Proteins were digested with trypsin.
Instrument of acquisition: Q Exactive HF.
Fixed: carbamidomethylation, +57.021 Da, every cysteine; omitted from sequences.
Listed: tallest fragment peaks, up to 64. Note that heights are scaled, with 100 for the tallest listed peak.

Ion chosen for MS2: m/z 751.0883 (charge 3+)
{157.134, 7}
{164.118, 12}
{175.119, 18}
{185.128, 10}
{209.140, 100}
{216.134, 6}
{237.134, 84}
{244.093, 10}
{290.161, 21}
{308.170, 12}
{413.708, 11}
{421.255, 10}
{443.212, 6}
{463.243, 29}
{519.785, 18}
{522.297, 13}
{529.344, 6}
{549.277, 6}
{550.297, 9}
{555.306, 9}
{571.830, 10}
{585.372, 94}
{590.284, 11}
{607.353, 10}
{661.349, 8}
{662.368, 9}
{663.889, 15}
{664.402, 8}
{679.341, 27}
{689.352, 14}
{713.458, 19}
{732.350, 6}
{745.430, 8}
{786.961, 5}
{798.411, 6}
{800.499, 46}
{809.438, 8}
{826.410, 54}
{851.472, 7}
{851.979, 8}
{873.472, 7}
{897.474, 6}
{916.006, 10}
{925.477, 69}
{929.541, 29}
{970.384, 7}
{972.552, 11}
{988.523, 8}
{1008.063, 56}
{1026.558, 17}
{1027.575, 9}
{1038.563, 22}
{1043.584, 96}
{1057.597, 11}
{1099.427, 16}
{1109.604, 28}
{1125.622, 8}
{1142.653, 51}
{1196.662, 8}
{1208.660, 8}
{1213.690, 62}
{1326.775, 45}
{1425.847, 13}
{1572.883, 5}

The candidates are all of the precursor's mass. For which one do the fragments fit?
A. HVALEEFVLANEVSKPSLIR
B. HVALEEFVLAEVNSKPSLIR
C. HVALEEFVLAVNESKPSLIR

Answer: C (HVALEEFVLAVNESKPSLIR).

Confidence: confident, 99%
Marked peaks: 175.119 is y(1); 585.372 is y(5); 800.499 is y(7); 929.541 is y(8); 1043.584 is y(9); 522.297 is y(9)^2+; 1142.653 is y(10); 571.830 is y(10)^2+; 1213.690 is y(11); 607.353 is y(11)^2+; 1326.775 is y(12); 663.889 is y(12)^2+; 1425.847 is y(13); 786.961 is y(14)^2+; 851.472 is y(15)^2+; 916.006 is y(16)^2+; 972.552 is y(17)^2+; 1008.063 is y(18)^2+; 1057.597 is y(19)^2+; 237.134 is b(2); 308.170 is b(3); 421.255 is b(4); 550.297 is b(5); 679.341 is b(6); 826.410 is b(7); 413.708 is b(7)^2+; 925.477 is b(8); 463.243 is b(8)^2+; 1038.563 is b(9); 519.785 is b(9)^2+; 1109.604 is b(10); 555.306 is b(10)^2+; 1208.660 is b(11); 1026.558 is y(9)-NH3; 1125.622 is y(10)-NH3; 1196.662 is y(11)-NH3; 290.161 is b(3)-H2O; 873.472 is b(16)-H2O^2+; 209.140 is a(2); 798.411 is a(7); 157.134 is internal AL-CO; 185.128 is internal AL; 216.134 is internal SK; 244.093 is internal NE; 443.212 is internal ALEE; 851.979 is y(15)^2+ 13C